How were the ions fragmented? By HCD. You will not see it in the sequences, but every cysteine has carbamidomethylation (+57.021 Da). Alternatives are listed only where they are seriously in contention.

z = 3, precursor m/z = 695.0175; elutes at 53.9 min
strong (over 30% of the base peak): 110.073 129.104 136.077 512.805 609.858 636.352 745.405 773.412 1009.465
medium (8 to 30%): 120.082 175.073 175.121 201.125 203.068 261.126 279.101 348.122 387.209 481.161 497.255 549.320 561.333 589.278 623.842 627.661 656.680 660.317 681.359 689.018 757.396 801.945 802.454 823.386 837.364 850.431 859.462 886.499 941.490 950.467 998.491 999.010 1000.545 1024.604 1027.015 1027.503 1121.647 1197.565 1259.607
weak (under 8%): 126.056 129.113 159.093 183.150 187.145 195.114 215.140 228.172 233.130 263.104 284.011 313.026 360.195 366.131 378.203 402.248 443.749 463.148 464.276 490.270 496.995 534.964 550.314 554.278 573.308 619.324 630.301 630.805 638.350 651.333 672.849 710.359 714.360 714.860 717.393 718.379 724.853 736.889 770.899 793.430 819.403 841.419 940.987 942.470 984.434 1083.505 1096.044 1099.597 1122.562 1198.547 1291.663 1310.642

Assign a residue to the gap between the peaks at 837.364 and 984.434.
The gap amounts to 147.070; the matching residue is phenylalanine (F) at residue mass 147.068.

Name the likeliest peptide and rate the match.
DSYDLKDFVNLHSFQVR
P(correct): 99%
Close rivals: -

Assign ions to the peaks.
- y1, 175.121
- y3, 402.248
- y4, 549.320
- y5, 636.352
- y6, 773.412
- y6 2+, 387.209
- y7, 886.499
- y7 2+, 443.749
- y8, 1000.545
- y9, 1099.597
- y9 2+, 550.314
- y10 2+, 623.842
- y11 2+, 681.359
- y12 2+, 745.405
- y13 2+, 801.945
- y14 2+, 859.462
- y14 3+, 573.308
- y15 2+, 940.987
- y15 3+, 627.661
- y16 3+, 656.680
- b2, 203.068
- b3, 366.131
- b4, 481.161
- b7, 837.364
- b8, 984.434
- b9, 1083.505
- b10, 1197.565
- b11, 1310.642
- b14 2+, 841.419
- y5-NH3, 619.324
- y6-H2O 2+, 378.203
- y11-NH3 2+, 672.849
- y12-NH3 2+, 736.889
- y13-NH3 2+, 793.430
- b3-H2O, 348.122
- b4-H2O, 463.148
- a2, 175.073
- p-H2O 3+, 689.018
- internal DF, 263.104
- internal YD, 279.101
- internal KDFV, 490.270
- imm H, 110.073
- imm F, 120.082
- imm R, 129.113
- imm Y, 136.077
- y15 2+ isotope, 941.490